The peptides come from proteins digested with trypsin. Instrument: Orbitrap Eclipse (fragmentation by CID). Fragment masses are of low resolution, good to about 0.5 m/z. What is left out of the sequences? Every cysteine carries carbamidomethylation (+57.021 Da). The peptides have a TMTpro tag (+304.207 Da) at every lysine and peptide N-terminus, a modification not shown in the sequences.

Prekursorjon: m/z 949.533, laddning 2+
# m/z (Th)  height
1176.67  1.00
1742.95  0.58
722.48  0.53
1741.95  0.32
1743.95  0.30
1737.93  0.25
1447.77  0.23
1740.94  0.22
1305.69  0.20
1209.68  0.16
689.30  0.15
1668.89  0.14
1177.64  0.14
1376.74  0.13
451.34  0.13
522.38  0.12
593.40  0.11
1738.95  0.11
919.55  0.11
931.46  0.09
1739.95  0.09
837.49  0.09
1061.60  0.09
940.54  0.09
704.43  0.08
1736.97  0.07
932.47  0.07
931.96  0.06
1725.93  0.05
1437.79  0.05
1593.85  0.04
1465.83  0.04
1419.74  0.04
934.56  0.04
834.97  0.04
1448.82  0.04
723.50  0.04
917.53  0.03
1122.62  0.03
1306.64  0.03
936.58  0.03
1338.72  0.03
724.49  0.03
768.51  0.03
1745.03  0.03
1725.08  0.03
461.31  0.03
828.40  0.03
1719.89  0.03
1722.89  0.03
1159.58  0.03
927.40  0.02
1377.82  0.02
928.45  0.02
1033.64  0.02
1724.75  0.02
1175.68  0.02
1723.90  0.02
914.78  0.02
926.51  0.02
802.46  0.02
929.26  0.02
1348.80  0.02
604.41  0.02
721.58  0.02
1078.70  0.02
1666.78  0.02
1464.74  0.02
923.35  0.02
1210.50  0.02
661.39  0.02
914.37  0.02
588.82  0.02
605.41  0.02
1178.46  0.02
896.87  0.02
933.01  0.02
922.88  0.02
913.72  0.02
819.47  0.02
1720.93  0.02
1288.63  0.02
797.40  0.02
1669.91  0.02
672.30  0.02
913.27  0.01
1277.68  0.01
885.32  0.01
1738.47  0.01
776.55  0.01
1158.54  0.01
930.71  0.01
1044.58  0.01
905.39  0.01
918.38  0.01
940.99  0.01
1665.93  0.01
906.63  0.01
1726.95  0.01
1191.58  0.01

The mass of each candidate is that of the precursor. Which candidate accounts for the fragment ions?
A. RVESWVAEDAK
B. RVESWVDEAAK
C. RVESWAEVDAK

The answer is B.

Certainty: high, 99%
Peak identities: y1 +K (451.34) | y2 +A (522.38) | y3 +A (593.40) | y4 +E (722.48) | y5 +D (837.49) | y6 +V (936.58) | y7 +W (1122.62) | y8 +S (1209.68) | y9 +E (1338.72) | y10 +V (1437.79) | b1 +R (461.31) | b3 +VE (689.30) | b6 +SWV (1061.60) | b7 +D (1176.67) | b8 +E (1305.69) | b9 +A (1376.74) | b10 +A (1447.77) | y4-H2O (704.43) | y6-NH3 (919.55) | b7-NH3 (1159.58) | a5 (934.56) | a6 (1033.64) | a9 (1348.80) | parent-H2O²⁺ (940.54) | y4 13C (723.50) | b7 13C (1177.64) | y8 13C (1210.50) | b8 13C (1306.64) | b9 13C (1377.82) | b10 13C (1448.82)